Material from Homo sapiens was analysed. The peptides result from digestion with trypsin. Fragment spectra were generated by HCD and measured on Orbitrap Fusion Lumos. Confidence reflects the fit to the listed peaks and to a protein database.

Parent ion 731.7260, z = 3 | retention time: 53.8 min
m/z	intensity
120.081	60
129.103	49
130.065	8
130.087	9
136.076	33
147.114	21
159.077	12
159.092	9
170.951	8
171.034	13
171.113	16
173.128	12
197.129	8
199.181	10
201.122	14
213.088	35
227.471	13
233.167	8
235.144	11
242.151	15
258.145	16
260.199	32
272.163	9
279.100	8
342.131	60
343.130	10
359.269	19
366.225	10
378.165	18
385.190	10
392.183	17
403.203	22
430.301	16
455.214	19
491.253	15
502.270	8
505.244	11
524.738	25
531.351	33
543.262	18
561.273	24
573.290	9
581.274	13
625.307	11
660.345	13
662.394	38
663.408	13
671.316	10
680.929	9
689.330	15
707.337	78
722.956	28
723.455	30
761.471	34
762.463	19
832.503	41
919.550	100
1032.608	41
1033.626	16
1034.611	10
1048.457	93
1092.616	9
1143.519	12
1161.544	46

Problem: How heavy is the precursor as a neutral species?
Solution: 2192.156 Da. Working: subtract the proton mass 1.00728 from the m/z, then multiply by 3.

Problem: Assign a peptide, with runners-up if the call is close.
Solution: {"GGFKDTTPDELLSAVMTAVLK": "very high"}

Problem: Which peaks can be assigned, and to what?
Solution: {"y1": 147.11, "y2": 260.20, "y3": 359.27, "y4": 430.30, "y5": 531.35, "y6": 662.39, "y7": 761.47, "y8": 832.50, "y9": 919.55, "y10": 1032.61, "b5": 505.24, "b7": 707.34, "b10": 1048.46, "b10²⁺": 524.74, "b11": 1161.54, "b11²⁺": 581.27, "y1-H2O": 129.10, "y1-NH3": 130.09, "b7-H2O": 689.33, "b11-H2O": 1143.52, "internal-SA": 159.08, "internal-AV": 171.11, "internal-PD": 213.09, "internal-SAV": 258.15, "internal-LSA": 272.16, "internal-PDE": 342.13, "internal-AVMT": 403.20, "internal-PDEL": 455.21, "immonium F": 120.08}